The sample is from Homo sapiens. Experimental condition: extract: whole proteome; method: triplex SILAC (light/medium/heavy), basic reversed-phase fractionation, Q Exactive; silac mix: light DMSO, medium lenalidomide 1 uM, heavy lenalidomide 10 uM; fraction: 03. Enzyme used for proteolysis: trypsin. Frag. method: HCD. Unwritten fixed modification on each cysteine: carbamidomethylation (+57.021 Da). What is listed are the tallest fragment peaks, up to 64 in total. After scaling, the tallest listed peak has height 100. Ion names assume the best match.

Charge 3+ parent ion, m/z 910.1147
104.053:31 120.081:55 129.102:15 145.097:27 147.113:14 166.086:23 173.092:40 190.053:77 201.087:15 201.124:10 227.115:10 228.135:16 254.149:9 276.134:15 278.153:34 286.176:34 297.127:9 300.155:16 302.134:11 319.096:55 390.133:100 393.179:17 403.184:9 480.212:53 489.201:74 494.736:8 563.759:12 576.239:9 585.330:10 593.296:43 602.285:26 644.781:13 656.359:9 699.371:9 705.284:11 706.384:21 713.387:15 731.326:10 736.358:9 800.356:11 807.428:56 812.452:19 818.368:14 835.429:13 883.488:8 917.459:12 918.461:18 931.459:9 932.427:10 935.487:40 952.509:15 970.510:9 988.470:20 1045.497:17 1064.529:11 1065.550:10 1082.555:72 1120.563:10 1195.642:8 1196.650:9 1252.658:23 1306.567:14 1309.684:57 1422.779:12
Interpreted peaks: y1 +K 147.11, y2 +M 278.15, y3 +D 393.18, y4 +S 480.21, y5 +I 593.30, y6 +I 706.38, y7 +T 807.43, y8 +Q 935.49, y9 +F 1082.56, y10 +L 1195.64, y11 +G 1252.66, y12 +G 1309.68, y20²⁺ 1120.56, b1 +(+42.01)-M(+15.99) 190.05, b2 +E 319.10, b3 +A 390.13, b4 +V 489.20, b5 +I 602.29, b6 +E 731.33, b8 +KE 988.47, b8²⁺ 494.74, b11 +CSA 1306.57, y1-H2O 129.10, y8-NH3 918.46, b11-H2O²⁺ 644.78, int(EA-CO) 173.09, int(EA) 201.09, int(IS) 201.12, int(LGG) 228.14, int(FQ) 276.13, int(EAV) 300.16, Imm-M 104.05, Imm-F 120.08, y10 isotope 1196.65
Top hit: (+42.01)-M(+15.99)EAVIEKECSALGGLFQTIISDMK
Match confidence: 0.99
Modified residues: acetylation on the N-terminus and oxidation on M1
Calculated monoisotopic mass: 2727.3169 Da
Share of listed intensity explained: 74%
Protein: Protein MTSS 1 (MTSS1, O43312)
Position in protein: 1-24
Taxon: Homo sapiens